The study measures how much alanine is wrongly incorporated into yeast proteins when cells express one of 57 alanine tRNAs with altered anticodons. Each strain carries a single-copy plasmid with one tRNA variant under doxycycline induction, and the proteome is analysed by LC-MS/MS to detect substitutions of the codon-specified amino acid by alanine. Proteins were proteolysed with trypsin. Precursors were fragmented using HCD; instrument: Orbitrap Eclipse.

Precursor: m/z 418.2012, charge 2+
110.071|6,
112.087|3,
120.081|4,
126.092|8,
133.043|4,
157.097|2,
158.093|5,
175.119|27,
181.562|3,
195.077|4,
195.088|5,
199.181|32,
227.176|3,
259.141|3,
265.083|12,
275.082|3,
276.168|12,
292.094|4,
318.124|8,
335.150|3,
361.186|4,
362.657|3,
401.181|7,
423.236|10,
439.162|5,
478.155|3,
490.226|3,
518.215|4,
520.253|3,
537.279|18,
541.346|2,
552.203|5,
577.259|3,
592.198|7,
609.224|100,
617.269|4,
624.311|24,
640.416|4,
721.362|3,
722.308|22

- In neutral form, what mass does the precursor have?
  First m/z − 1.00728, then × 2: 834.388 Da.

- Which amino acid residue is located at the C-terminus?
  Arginine, symbol R.

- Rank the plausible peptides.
  IIGGC(cam)C(cam)R
Confidence: 0.99
Also possible: none

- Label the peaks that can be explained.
  y5 at 609.224, a2 at 199.181, y1 at 175.119, y6 at 722.308, y2-NH3 at 318.124, y5-NH3 at 592.198, y4 at 552.203, y1-NH3 at 158.093, imm(C(cam)) at 133.043, int. GGC(cam) at 275.082, y3-NH3 at 478.155, imm(R-NH3) at 112.087, b2 at 227.176, y2 at 335.150
Likely interfering peptide: NPSNFTR (2+), giving y2 at 276.168, y3 at 423.236, y4 at 537.279, y5 at 624.311, y6 at 721.362